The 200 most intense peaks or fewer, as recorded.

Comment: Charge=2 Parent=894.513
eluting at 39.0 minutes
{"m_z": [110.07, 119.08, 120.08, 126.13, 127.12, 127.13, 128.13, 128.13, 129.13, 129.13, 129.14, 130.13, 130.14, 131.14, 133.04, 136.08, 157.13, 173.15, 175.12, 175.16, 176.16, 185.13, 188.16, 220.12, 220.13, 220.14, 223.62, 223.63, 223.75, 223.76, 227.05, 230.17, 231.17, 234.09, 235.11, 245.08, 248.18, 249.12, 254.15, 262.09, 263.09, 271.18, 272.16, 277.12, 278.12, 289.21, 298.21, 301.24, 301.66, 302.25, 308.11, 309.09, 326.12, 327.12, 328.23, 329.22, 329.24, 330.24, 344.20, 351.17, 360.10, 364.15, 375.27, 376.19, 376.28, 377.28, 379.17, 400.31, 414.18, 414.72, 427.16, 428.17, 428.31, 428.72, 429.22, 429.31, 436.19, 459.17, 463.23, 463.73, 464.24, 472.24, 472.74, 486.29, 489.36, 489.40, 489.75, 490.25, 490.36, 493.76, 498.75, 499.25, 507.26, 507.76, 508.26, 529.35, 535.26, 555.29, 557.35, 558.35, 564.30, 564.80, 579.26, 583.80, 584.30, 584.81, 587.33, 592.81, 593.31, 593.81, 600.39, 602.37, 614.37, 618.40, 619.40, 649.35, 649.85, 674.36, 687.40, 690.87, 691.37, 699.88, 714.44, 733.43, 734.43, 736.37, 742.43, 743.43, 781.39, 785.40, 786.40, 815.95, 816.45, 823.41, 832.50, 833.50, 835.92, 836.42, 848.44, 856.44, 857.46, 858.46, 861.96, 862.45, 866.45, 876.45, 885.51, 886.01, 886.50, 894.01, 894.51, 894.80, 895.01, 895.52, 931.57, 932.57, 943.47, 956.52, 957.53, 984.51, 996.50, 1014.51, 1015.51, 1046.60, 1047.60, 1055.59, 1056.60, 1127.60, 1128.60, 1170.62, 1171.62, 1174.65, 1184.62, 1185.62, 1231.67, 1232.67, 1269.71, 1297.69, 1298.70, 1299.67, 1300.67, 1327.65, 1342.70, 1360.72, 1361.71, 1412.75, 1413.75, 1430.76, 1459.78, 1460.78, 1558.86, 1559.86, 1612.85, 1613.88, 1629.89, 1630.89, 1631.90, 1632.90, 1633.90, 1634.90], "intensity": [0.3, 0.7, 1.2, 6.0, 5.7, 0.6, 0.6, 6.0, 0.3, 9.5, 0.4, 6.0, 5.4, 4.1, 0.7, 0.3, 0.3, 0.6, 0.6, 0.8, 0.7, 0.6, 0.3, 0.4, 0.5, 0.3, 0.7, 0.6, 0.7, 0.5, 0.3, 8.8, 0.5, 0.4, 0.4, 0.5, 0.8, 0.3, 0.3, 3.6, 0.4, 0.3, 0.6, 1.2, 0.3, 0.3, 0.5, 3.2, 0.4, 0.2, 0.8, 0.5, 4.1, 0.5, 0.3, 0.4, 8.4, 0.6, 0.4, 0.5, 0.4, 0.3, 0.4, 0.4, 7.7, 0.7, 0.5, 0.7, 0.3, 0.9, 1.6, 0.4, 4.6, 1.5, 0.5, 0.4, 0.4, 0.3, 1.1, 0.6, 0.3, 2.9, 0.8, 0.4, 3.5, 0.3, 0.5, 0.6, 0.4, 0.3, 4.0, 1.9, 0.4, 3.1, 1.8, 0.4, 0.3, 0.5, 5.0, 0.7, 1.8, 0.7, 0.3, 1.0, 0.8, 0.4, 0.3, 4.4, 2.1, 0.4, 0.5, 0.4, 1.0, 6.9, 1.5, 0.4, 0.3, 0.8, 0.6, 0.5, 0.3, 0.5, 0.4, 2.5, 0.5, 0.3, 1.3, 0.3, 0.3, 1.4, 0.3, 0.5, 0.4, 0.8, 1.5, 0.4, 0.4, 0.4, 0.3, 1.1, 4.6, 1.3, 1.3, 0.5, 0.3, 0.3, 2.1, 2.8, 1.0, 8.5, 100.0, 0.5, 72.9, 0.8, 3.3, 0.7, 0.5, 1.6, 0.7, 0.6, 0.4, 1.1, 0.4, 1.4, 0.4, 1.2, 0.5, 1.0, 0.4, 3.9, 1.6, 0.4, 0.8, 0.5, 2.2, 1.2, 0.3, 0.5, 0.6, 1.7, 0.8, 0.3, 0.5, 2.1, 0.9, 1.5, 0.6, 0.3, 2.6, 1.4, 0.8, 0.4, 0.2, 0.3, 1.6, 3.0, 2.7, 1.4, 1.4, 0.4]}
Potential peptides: {"[TMT6plex]-VVEGQDVVDEIK[TMT6plex]": "99%"}
PTMs: a TMT 6/10/11-plex tag on the N-terminus and a TMT 6/10/11-plex tag on K12 | Chemical formula: C73[13C]8H136N16[15N]2O26 | Calculated monoisotopic mass: 1787.0082 Da | Intensity explained: 75% | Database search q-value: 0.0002 | Species: Oceanidesulfovibrio marinus | Measured neutral mass: 1787.011 Da | Stretches of unproven order: none
Annotation: 376.28 [y1], 489.36 [y2], 618.40 [y3], 733.43 [y4], 832.50 [y5], 931.57 [y6], 1046.60 [y7], 1174.65 [y8], 1231.67 [y9], 1360.72 [y10], 1459.78 [y11], 329.24 [b1], 428.31 [b2], 557.35 [b3], 614.37 [b4], 742.43 [b5], 857.46 [b6], 956.52 [b7], 1055.59 [b8], 1170.62 [b9], 1299.67 [b10], 1412.75 [b11], 600.39 [y3-18], 1342.70 [y10-18], 301.24 [a1], 400.31 [a2], 529.35 [a3], 714.44 [a5], 885.51 [precursor-18^2+], 886.01 [precursor-17^2+], 894.51 [precursor^2+], 245.08 [internal-DE], 230.17 [intact tag], 126.13 [tag reporter], 127.12 [tag reporter], 127.13 [tag reporter], 128.13 [tag reporter], 128.13 [tag reporter], 129.13 [tag reporter], 129.13 [tag reporter], 129.14 [tag reporter], 130.13 [tag reporter], 130.14 [tag reporter], 131.14 [tag reporter], 231.17 [intact tag 13C], 302.25 [a1 13C], 330.24 [b1 13C], 377.28 [y1 13C], 429.31 [b2 13C], 558.35 [b3 13C], 619.40 [y3 13C], 734.43 [y4 13C], 743.43 [b5 13C], 833.50 [y5 13C], 858.46 [b6 13C], 886.50 [precursor-17^2+ 13C], 895.01 [precursor^2+ 13C], 895.52 [precursor^2+ 13C2], 932.57 [y6 13C], 957.53 [b7 13C], 1047.60 [y7 13C], 1056.60 [b8 13C], 1171.62 [b9 13C], 1232.67 [y9 13C], 1300.67 [b10 13C], 1361.71 [y10 13C], 1413.75 [b11 13C], 1460.78 [y11 13C]

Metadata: Derived from Oceanidesulfovibrio marinus. Conditions of this sample: run type: fraction series; strain: CS1; material: cells. Cleaved with trypsin. Run on Q Exactive Plus, fragmented with HCD.